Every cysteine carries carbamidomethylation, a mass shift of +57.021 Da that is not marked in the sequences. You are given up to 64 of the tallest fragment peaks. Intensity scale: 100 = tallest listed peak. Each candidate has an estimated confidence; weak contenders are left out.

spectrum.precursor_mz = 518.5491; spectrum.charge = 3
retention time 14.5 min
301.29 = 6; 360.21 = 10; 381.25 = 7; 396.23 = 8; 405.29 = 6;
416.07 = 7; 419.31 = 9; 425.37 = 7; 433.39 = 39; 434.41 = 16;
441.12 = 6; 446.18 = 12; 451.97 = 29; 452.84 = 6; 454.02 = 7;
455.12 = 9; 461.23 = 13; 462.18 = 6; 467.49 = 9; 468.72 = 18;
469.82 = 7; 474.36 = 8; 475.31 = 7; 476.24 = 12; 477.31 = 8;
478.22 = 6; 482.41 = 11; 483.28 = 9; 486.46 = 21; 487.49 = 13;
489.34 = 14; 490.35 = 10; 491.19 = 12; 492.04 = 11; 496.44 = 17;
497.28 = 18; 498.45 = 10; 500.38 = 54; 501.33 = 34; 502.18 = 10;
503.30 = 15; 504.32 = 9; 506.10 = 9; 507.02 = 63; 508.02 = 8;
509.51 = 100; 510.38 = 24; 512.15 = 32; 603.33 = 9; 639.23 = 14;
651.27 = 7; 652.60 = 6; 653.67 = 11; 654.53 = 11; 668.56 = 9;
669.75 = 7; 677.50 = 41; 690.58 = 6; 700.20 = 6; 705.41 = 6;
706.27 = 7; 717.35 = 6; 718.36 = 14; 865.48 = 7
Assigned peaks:
360.21 y3 +NAR
489.34 y4 +E
603.33 y5 +N
717.35 y6 +N
706.27 b6
419.31 b7^2 +M
476.24 b8^2 +N
ID: SSYHCAMNNENAR (90%)
Mods: only the fixed ones
Molecular formula: C60H92N22O23S2
Theoretical neutral mass: 1552.6147 Da
Precursor mass error: +6.9 ppm
Intensity explained: 7%
Bonds covered: 5 of 12
Observed mass: 1552.625 Da

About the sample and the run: Sample conditions: run type: standard; material: synthetic tryptic peptide pool. Instrument = Orbitrap Fusion ETD; fragmentation = CID. Fragment m/z values are accurate only to about 0.5. Origin: chemical peptide synthesis.